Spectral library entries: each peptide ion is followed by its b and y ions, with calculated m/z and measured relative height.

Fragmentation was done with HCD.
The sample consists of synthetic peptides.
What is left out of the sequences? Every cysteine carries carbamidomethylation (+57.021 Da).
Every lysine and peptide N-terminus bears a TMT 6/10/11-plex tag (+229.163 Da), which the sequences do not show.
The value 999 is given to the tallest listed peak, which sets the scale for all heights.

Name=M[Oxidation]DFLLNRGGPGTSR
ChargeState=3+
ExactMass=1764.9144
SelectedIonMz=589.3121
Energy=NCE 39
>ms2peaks
175.119: 120 <y1>,
259.140: 20 <y5++>,
262.151: 20 <y2>,
394.212: 10 <y8++>,
420.220: 10 <y4>,
492.233: 20 <b2>,
517.273: 30 <y5>,
568.310: 999 <b7++>,
574.294: 30 <y6>,
631.316: 80 <y7>,
637.852: 80 <y12++>,
639.301: 10 <b3>,
695.365: 20 <y13++>,
752.385: 20 <b4>

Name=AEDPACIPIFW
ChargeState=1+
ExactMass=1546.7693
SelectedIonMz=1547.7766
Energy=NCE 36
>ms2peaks
205.097: 20 <y1>,
301.207: 70 <b1>,
352.166: 50 <y2>,
430.250: 140 <b2>,
545.277: 999 <b3>,
562.302: 20 <y4>,
642.330: 60 <b4>,
713.367: 170 <b5>,
873.397: 460 <b6>,
986.481: 100 <b7>,
1083.534: 20 <b8>,
1196.618: 10 <b9>

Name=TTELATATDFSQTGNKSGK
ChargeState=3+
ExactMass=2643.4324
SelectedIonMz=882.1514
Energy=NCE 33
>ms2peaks
331.218: 384 <b1>,
376.276: 487 <y1>,
432.266: 230 <b2>,
433.297: 205 <y2>,
439.297: 51 <y4++>,
520.329: 333 <y3>,
524.829: 102 <y6++>,
561.308: 999 <b3>,
575.353: 154 <y7++>,
639.383: 51 <y8++>,
674.392: 743 <b4>,
682.899: 128 <y9++>,
745.429: 615 <b5>,
756.433: 256 <y10++>,
846.477: 359 <b6>,
864.470: 128 <y12++>,
877.587: 102 <y4>,
917.514: 179 <b7>,
950.512: 51 <y14++>,
986.031: 51 <y15++>,
991.630: 77 <y5>,
1018.562: 102 <b8>,
1042.573: 51 <y16++>,
1048.651: 230 <y6>,
1133.589: 359 <b9>,
1149.699: 230 <y7>,
1277.758: 77 <y8>,
1280.657: 102 <b10>,
1364.790: 128 <y9>,
1511.858: 77 <y10>,
1626.885: 77 <y11>,
1727.933: 51 <y12>,
1767.860: 51 <b15>,
1798.970: 51 <y13>

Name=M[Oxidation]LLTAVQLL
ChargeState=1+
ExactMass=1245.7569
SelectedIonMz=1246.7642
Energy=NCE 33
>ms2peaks
132.102: 20 <y1>,
245.186: 10 <y2>,
373.245: 40 <y3>,
377.206: 529 <b1>,
490.290: 579 <b2>,
603.374: 779 <b3>,
704.421: 739 <b4>,
775.459: 999 <b5>,
874.527: 759 <b6>,
1002.586: 549 <b7>,
1115.670: 210 <b8>

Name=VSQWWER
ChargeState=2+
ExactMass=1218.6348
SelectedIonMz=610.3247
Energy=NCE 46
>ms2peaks
175.119: 999 <y1>,
304.162: 90 <y2>,
329.239: 360 <b1>,
416.271: 450 <b2>,
490.241: 100 <y3>,
544.329: 809 <b3>,
730.409: 160 <b4>,
804.379: 30 <y5>,
891.411: 110 <y6>,
916.488: 20 <b5>

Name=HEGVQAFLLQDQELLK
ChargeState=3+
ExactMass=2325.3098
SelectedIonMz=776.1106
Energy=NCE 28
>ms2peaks
367.229: 30 <b1>,
376.276: 679 <y1>,
390.714: 180 <b5++>,
426.232: 779 <b6++>,
430.276: 10 <y5++>,
489.360: 649 <y2>,
496.272: 30 <b2>,
499.766: 999 <b7++>,
551.819: 50 <y7++>,
553.293: 20 <b3>,
556.309: 819 <b8++>,
602.444: 460 <y3>,
608.361: 40 <y8++>,
612.851: 180 <b9++>,
652.362: 70 <b4>,
664.903: 10 <y9++>,
676.880: 130 <b10++>,
731.486: 270 <y4>,
734.393: 190 <b11++>,
780.420: 70 <b5>,
798.423: 110 <b12++>,
851.457: 120 <b6>,
859.545: 150 <y5>,
862.944: 330 <b13++>,
919.486: 120 <b14++>,
974.572: 240 <y6>,
976.028: 20 <b15++>,
998.526: 130 <b7>,
1102.631: 140 <y7>,
1111.610: 150 <b8>,
1215.715: 60 <y8>,
1224.694: 100 <b9>,
1328.799: 20 <y9>,
1352.752: 20 <b10>

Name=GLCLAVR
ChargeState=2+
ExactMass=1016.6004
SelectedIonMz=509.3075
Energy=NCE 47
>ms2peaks
175.119: 999 <y1>,
274.187: 60 <y2>,
287.192: 220 <b1>,
345.224: 50 <y3>,
400.276: 340 <b2>,
458.309: 60 <y4>,
560.306: 799 <b3>,
673.390: 320 <b4>,
731.423: 40 <y6>,
744.428: 160 <b5>

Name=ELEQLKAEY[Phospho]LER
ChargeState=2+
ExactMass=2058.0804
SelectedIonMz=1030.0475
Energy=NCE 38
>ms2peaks
175.119: 999 <y1>,
304.162: 210 <y2>,
359.213: 909 <b1>,
472.297: 460 <b2>,
600.374: 190 <b6++>,
601.339: 669 <b3>,
635.892: 190 <b7++>,
660.275: 310 <y4>,
700.414: 260 <b8++>,
729.398: 589 <b4>,
789.318: 140 <y5>,
821.928: 150 <b9++>,
842.482: 270 <b5>,
850.945: 260 <y11++>,
860.355: 450 <y6>,
942.992: 330 <b11++>,
1199.740: 290 <b6>,
1217.613: 200 <y7>,
1270.777: 140 <b7>

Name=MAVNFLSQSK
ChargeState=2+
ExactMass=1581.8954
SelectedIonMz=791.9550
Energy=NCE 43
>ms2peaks
361.211: 889 <b1>,
376.276: 300 <y1>,
432.248: 999 <b2>,
463.308: 370 <y2>,
531.316: 420 <b3>,
591.366: 140 <y3>,
645.359: 609 <b4>,
678.398: 350 <y4>,
791.482: 170 <y5>,
792.428: 360 <b5>,
905.512: 120 <b6>,
938.551: 80 <y6>,
992.544: 50 <b7>,
1052.594: 80 <y7>,
1120.602: 20 <b8>,
1151.662: 20 <y8>,
1222.699: 30 <y9>

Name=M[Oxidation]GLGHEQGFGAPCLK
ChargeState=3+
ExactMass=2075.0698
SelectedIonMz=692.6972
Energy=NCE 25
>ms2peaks
325.199: 10 <y3++>,
371.199: 40 <b5++>,
373.725: 400 <y4++>,
376.276: 80 <y1>,
409.244: 30 <y5++>,
435.721: 110 <b6++>,
489.360: 60 <y2>,
499.750: 220 <b7++>,
511.289: 10 <y7++>,
528.261: 220 <b8++>,
539.799: 10 <y8++>,
547.311: 10 <b3>,
601.795: 230 <b9++>,
603.829: 30 <y9++>,
604.333: 30 <b4>,
630.306: 470 <b10++>,
649.390: 60 <y3>,
665.824: 979 <b11++>,
668.350: 20 <y10++>,
736.880: 10 <y11++>,
741.392: 50 <b5>,
746.443: 999 <y4>,
794.366: 20 <b13++>,
817.480: 80 <y5>,
850.908: 20 <b14++>,
870.434: 50 <b6>,
874.502: 230 <y6>,
998.493: 10 <b7>,
1021.570: 50 <y7>,
1078.592: 100 <y8>,
1206.650: 30 <y9>,
1259.604: 10 <b10>,
1330.641: 80 <b11>

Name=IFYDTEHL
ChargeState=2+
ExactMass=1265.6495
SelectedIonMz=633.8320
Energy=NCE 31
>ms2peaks
269.161: 370 <y2>,
343.254: 90 <b1>,
398.203: 20 <y3>,
490.323: 90 <b2>,
499.251: 60 <y4>,
568.285: 260 <b7++>,
614.278: 10 <y5>,
653.386: 70 <b3>,
768.413: 380 <b4>,
777.341: 10 <y6>,
869.461: 210 <b5>,
924.410: 40 <y7>,
998.503: 999 <b6>

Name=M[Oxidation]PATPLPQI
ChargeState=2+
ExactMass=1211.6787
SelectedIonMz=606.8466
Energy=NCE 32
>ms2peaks
260.160: 80 <y2>,
357.213: 999 <y3>,
377.206: 180 <b1>,
545.295: 50 <b3>,
567.350: 20 <y5>,
646.343: 310 <b4>,
856.480: 749 <b6>,
1081.591: 10 <b8>